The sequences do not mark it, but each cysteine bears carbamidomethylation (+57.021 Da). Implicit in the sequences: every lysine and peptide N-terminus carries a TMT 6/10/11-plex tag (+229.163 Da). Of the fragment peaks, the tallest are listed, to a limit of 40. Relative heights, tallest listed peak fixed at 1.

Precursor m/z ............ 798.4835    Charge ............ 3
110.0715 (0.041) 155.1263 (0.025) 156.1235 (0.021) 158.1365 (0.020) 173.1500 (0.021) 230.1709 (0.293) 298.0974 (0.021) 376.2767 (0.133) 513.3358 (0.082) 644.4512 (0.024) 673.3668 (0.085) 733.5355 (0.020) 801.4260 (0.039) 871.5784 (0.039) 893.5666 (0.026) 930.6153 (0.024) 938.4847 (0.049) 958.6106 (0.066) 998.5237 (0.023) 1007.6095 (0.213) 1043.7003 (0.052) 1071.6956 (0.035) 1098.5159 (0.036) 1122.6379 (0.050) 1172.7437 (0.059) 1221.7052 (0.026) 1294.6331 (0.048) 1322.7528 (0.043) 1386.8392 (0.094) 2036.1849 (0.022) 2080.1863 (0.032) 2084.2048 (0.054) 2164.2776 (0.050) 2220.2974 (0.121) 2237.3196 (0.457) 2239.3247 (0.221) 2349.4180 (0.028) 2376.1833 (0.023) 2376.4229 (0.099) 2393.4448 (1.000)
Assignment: GKINSITVDNCKK
Reliability: 0.99
Chemical formula: C93[13C]16H189N23[15N]4O29S
Mass error: +0.1 ppm
Explained intensity: 58%
From protein: Adenylyl cyclase-associated protein 1 (CAP1, Q01518)
Neutral mass: 2392.429 Da
Fragment annotation:
110.0715 (0.041) [?] 155.1263 (0.025) [?] 156.1235 (0.021) [?] 158.1365 (0.020) [?] 173.1500 (0.021) [?] 230.1709 (0.293) [whole tag] 298.0974 (0.021) [?] 376.2767 (0.133) [y1] 513.3358 (0.082) [?] 644.4512 (0.024) [b2] 673.3668 (0.085) [?] 733.5355 (0.020) [y2] 801.4260 (0.039) [?] 871.5784 (0.039) [b4] 893.5666 (0.026) [y3] 930.6153 (0.024) [a5] 938.4847 (0.049) [?] 958.6106 (0.066) [b5] 998.5237 (0.023) [?] 1007.6095 (0.213) [y4] 1043.7003 (0.052) [a6] 1071.6956 (0.035) [b6] 1098.5159 (0.036) [?] 1122.6379 (0.050) [y5] 1172.7437 (0.059) [b7] 1221.7052 (0.026) [y6] 1294.6331 (0.048) [?] 1322.7528 (0.043) [y7] 1386.8392 (0.094) [b9] 2036.1849 (0.022) [?] 2080.1863 (0.032) [?] 2084.2048 (0.054) [?] 2164.2776 (0.050) [?] 2220.2974 (0.121) [?] 2237.3196 (0.457) [?] 2239.3247 (0.221) [?] 2349.4180 (0.028) [?] 2376.1833 (0.023) [?] 2376.4229 (0.099) [?] 2393.4448 (1.000) [precursor]

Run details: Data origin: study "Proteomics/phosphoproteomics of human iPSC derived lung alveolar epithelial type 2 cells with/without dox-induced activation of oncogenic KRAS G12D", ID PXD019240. Source species: Homo sapiens. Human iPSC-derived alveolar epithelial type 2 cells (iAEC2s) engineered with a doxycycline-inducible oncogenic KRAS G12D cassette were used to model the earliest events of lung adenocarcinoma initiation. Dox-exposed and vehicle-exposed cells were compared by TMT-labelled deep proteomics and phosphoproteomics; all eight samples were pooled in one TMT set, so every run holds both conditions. The sample: strain: iPSC line with NKX2-1 GFP and SFTPC tdTomato reporters; material: iPSC-derived alveolar epithelial type 2 cells; genotype: doxycycline-inducible KRAS G12D in AAVS1; extract: whole proteome; tmt mix: doxycycline vs vehicle. Digestion enzyme: trypsin. Mass spectrometer used: Q Exactive HF-X. The software merged each recognised isotope cluster into one peak at charge 1.